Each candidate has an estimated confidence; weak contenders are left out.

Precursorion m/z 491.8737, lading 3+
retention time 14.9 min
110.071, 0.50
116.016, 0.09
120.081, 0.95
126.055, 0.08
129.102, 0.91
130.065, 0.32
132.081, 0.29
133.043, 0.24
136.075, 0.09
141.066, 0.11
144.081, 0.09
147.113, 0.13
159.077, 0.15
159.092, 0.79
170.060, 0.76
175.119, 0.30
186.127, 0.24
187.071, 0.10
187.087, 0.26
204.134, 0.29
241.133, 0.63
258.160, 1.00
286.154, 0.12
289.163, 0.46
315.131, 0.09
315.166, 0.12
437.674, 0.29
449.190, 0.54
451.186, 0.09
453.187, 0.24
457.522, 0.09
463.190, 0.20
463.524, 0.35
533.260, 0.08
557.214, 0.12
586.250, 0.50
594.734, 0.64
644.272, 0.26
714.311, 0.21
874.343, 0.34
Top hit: WVGEQC[+57.0215]QHC[+57.0215]GGR
Confidence in the match: confident, 99%
Formula: C59H88N22O19S2; Calculated monoisotopic mass: 1472.6038 Da; Explained intensity: 51%; Protein's organism: Homo sapiens; Observed mass: 1472.599 Da; Residues whose order the peaks leave open: G3-Q5
Fragment annotation:
  110.071 immonium H
  133.043 immonium C(cam)
  159.077 internal-GE-CO
  159.092 immonium W
  175.119 y1
  187.071 internal-GE
  258.160 a2
  286.154 b2
  289.163 y3
  315.131 internal-GEQ
  437.674 y7^2+
  449.190 y4
  557.214 y9-H2O^2+
  586.250 y5
  594.734 y10^2+
  644.272 y11^2+
  714.311 y6
  874.343 y7

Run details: Organism(s): Homo sapiens. The peptide ions were fragmented by HCD.